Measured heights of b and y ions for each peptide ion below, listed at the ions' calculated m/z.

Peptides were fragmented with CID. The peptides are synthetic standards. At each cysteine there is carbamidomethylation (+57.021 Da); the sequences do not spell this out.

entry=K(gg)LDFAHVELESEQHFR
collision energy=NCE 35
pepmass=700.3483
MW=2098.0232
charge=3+
| mz | norm. int. | label |
| :-: | :-: | :-: |
| 230.127 | 20 | y3++ |
| 294.156 | 20 | y4++ |
| 309.666 | 10 | b4++ |
| 322.187 | 160 | y2 |
| 356.229 | 240 | b2 |
| 358.677 | 30 | y5++ |
| 402.193 | 140 | y6++ |
| 413.714 | 200 | b6++ |
| 459.246 | 180 | y3 |
| 463.248 | 130 | b7++ |
| 466.715 | 70 | y7++ |
| 471.256 | 230 | b3 |
| 523.257 | 120 | y8++ |
| 527.769 | 390 | b8++ |
| 584.311 | 270 | b9++ |
| 587.305 | 330 | y4 |
| 618.325 | 70 | b4 |
| 637.312 | 200 | y10++ |
| 648.833 | 270 | b10++ |
| 689.362 | 180 | b5 |
| 692.349 | 220 | b11++ |
| 705.842 | 70 | y11++ |
| 716.347 | 150 | y5 |
| 741.360 | 280 | y12++ |
| 756.870 | 50 | b12++ |
| 803.379 | 380 | y6 |
| 814.894 | 340 | y13++ |
| 820.899 | 100 | b13++ |
| 826.421 | 130 | b6 |
| 872.408 | 1000 | y14++ |
| 889.429 | 150 | b14++ |
| 925.489 | 80 | b7 |
| 928.950 | 190 | y15++ |
| 932.422 | 330 | y7 |
| 962.963 | 230 | b15++ |
| 1045.506 | 210 | y8 |
| 1054.532 | 70 | b8 |
| 1167.616 | 30 | b9 |
| 1174.549 | 210 | y9 |
| 1273.617 | 60 | y10 |
| 1296.658 | 40 | b10 |
| 1512.733 | 10 | b12 |
//

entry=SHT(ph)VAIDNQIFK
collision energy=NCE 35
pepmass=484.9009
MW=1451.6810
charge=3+
| mz | norm. int. | label |
| :-: | :-: | :-: |
| 147.113 | 150 | y1 |
| 147.594 | 10 | y2++ |
| 225.098 | 40 | b2 |
| 253.094 | 60 | b4++ |
| 268.166 | 20 | y4++ |
| 288.613 | 210 | b5++ |
| 294.181 | 400 | y2 |
| 325.187 | 140 | y5++ |
| 345.155 | 570 | b6++ |
| 382.701 | 540 | y6++ |
| 402.668 | 300 | b7++ |
| 406.112 | 30 | b3 |
| 407.265 | 380 | y3 |
| 439.243 | 940 | y7++ |
| 459.689 | 150 | b8++ |
| 505.181 | 90 | b4 |
| 523.719 | 280 | b9++ |
| 524.295 | 170 | y9++ |
| 535.324 | 130 | y4 |
| 576.218 | 1000 | b5 |
| 580.261 | 550 | b10++ |
| 614.802 | 100 | y10++ |
| 649.367 | 210 | y5 |
| 653.795 | 740 | b11++ |
| 683.332 | 130 | y11++ |
| 689.302 | 340 | b6 |
| 764.394 | 920 | y6 |
| 804.329 | 50 | b7 |
| 877.478 | 180 | y7 |
| 1046.430 | 20 | b9 |
//

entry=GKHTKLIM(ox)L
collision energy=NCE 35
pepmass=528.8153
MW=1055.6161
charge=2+
| mz | norm. int. | label |
| :-: | :-: | :-: |
| 186.124 | 160 | b2 |
| 279.137 | 160 | y2 |
| 323.183 | 30 | b3 |
| 389.750 | 20 | b7++ |
| 392.221 | 60 | y3 |
| 424.230 | 50 | b4 |
| 436.257 | 1000 | y7++ |
| 463.268 | 400 | b8++ |
| 500.305 | 20 | y8++ |
| 505.305 | 60 | y4 |
| 552.325 | 40 | b5 |
| 633.400 | 70 | y5 |
| 665.409 | 50 | b6 |
| 734.448 | 250 | y6 |
| 778.493 | 230 | b7 |
| 871.507 | 390 | y7 |
//

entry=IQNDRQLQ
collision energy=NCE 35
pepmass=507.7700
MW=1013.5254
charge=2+
| mz | norm. int. | label |
| :-: | :-: | :-: |
| 147.076 | 105 | y1 |
| 242.150 | 347 | b2 |
| 260.160 | 116 | y2 |
| 314.164 | 11 | b5++ |
| 356.193 | 42 | b3 |
| 378.193 | 74 | b6++ |
| 388.219 | 32 | y3 |
| 434.735 | 200 | b7++ |
| 451.228 | 232 | y7++ |
| 471.220 | 242 | b4 |
| 544.320 | 116 | y4 |
| 627.321 | 84 | b5 |
| 659.347 | 137 | y5 |
| 755.379 | 232 | b6 |
| 773.390 | 1000 | y6 |
| 868.464 | 937 | b7 |
| 901.449 | 32 | y7 |
//

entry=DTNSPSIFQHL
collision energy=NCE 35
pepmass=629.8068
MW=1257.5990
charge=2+
| mz | norm. int. | label |
| :-: | :-: | :-: |
| 217.082 | 50 | b2 |
| 269.161 | 80 | y2 |
| 331.125 | 30 | b3 |
| 372.706 | 60 | y6++ |
| 397.219 | 40 | y3 |
| 418.157 | 300 | b4 |
| 421.232 | 100 | y7++ |
| 464.748 | 30 | y8++ |
| 515.210 | 110 | b5 |
| 521.769 | 120 | y9++ |
| 544.288 | 430 | y4 |
| 564.259 | 210 | b10++ |
| 572.293 | 140 | y10++ |
| 602.242 | 190 | b6 |
| 657.372 | 70 | y5 |
| 715.326 | 90 | b7 |
| 744.404 | 80 | y6 |
| 841.457 | 1000 | y7 |
| 862.394 | 30 | b8 |
| 928.489 | 170 | y8 |
| 990.453 | 40 | b9 |
| 1042.532 | 70 | y9 |
| 1127.512 | 20 | b10 |
//

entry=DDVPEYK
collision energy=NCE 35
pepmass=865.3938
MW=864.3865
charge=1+
| mz | norm. int. | label |
| :-: | :-: | :-: |
| 310.176 | 150 | y2 |
| 439.219 | 20 | y3 |
| 536.271 | 630 | y4 |
| 556.225 | 20 | b5 |
| 635.340 | 1000 | y5 |
| 719.288 | 60 | b6 |
| 750.367 | 140 | y6 |
//

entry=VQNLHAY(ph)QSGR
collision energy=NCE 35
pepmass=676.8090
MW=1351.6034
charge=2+
| mz | norm. int. | label |
| :-: | :-: | :-: |
| 228.134 | 150 | b2 |
| 232.140 | 40 | y2 |
| 296.664 | 10 | b5++ |
| 319.172 | 70 | y3 |
| 342.177 | 200 | b3 |
| 447.231 | 100 | y4 |
| 449.682 | 260 | y7++ |
| 455.261 | 100 | b4 |
| 506.224 | 90 | y8++ |
| 517.726 | 10 | b8++ |
| 561.242 | 10 | b9++ |
| 563.245 | 640 | y9++ |
| 589.753 | 20 | b10++ |
| 592.320 | 600 | b5 |
| 627.275 | 70 | y10++ |
| 663.357 | 190 | b6 |
| 690.261 | 280 | y5 |
| 761.298 | 680 | y6 |
| 898.357 | 1000 | y7 |
| 906.387 | 80 | b7 |
| 1011.441 | 200 | y8 |
| 1034.446 | 60 | b8 |
| 1121.478 | 30 | b9 |
| 1125.484 | 240 | y9 |
| 1178.499 | 30 | b10 |
//

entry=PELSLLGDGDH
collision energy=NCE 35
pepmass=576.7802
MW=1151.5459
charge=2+
| mz | norm. int. | label |
| :-: | :-: | :-: |
| 227.103 | 430 | b2 |
| 271.104 | 20 | y2 |
| 328.125 | 250 | y3 |
| 340.187 | 390 | b3 |
| 407.190 | 70 | y8++ |
| 427.219 | 370 | b4 |
| 443.152 | 90 | y4 |
| 463.733 | 80 | y9++ |
| 500.174 | 1000 | y5 |
| 528.254 | 50 | y10++ |
| 540.303 | 390 | b5 |
| 613.258 | 750 | y6 |
| 653.387 | 480 | b6 |
| 710.408 | 30 | b7 |
| 726.342 | 300 | y7 |
| 813.374 | 610 | y8 |
| 825.435 | 240 | b8 |
| 882.457 | 10 | b9 |
| 926.458 | 900 | y9 |
| 997.484 | 160 | b10 |
| 1055.500 | 160 | y10 |
//

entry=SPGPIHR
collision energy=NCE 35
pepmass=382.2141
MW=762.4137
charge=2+
| mz | norm. int. | label |
| :-: | :-: | :-: |
| 175.119 | 120 | y1 |
| 185.092 | 130 | b2 |
| 242.114 | 80 | b3 |
| 261.661 | 60 | y4++ |
| 290.172 | 1000 | y5++ |
| 295.158 | 20 | b6++ |
| 312.178 | 90 | y2 |
| 339.166 | 470 | b4 |
| 425.262 | 50 | y3 |
| 452.250 | 10 | b5 |
| 522.315 | 200 | y4 |
| 579.336 | 320 | y5 |
| 589.309 | 50 | b6 |
| 676.389 | 20 | y6 |
//

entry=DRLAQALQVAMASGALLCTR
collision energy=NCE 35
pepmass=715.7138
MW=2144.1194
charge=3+
| mz | norm. int. | label |
| :-: | :-: | :-: |
| 276.167 | 60 | y2 |
| 328.180 | 30 | b6++ |
| 385.219 | 10 | b3 |
| 436.197 | 480 | y3 |
| 498.285 | 70 | b9++ |
| 533.804 | 100 | b10++ |
| 540.270 | 30 | y10++ |
| 549.281 | 450 | y4 |
| 575.789 | 20 | y11++ |
| 584.315 | 40 | b5 |
| 599.324 | 120 | b11++ |
| 625.323 | 70 | y12++ |
| 634.843 | 150 | b12++ |
| 655.352 | 40 | b6 |
| 662.365 | 230 | y5 |
| 678.359 | 260 | b13++ |
| 689.352 | 80 | y13++ |
| 706.869 | 530 | b14++ |
| 733.403 | 160 | y6 |
| 742.388 | 320 | b15++ |
| 768.436 | 30 | b7 |
| 781.413 | 40 | y15++ |
| 790.424 | 380 | y7 |
| 798.930 | 750 | b16++ |
| 845.442 | 20 | y16++ |
| 855.472 | 1000 | b17++ |
| 877.456 | 150 | y8 |
| 880.961 | 20 | y17++ |
| 896.495 | 10 | b8 |
| 935.487 | 280 | b18++ |
| 948.493 | 70 | y9 |
| 986.011 | 170 | b19++ |
| 995.563 | 20 | b9 |
| 1015.554 | 50 | y19++ |
| 1066.600 | 30 | b10 |
| 1079.534 | 60 | y10 |
| 1150.571 | 20 | y11 |
//

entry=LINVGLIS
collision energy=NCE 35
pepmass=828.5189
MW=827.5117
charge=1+
| mz | norm. int. | label |
| :-: | :-: | :-: |
| 341.218 | 10 | b3 |
| 440.287 | 40 | b4 |
| 488.308 | 30 | y5 |
| 497.308 | 130 | b5 |
| 602.351 | 60 | y6 |
| 610.392 | 560 | b6 |
| 723.476 | 1000 | b7 |
//